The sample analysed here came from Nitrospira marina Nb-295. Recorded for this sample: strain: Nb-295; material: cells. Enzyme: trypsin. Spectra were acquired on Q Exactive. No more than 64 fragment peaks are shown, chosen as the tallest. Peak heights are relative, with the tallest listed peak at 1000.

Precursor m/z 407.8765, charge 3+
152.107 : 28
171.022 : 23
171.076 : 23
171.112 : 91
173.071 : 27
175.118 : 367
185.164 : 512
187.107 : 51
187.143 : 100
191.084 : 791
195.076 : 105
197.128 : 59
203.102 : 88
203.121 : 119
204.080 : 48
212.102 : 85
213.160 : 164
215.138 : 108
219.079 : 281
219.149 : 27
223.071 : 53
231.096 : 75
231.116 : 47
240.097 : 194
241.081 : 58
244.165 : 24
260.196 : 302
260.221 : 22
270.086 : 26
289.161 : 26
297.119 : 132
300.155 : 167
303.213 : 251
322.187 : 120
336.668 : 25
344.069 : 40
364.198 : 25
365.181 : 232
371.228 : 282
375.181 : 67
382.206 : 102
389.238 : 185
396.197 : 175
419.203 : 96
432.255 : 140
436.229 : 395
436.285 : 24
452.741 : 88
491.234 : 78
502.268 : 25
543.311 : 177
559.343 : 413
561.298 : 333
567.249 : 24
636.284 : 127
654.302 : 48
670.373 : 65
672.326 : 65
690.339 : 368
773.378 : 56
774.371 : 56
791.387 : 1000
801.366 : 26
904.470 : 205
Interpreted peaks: none
Best match: no peptide assigned
Observed mass: 1220.608 Da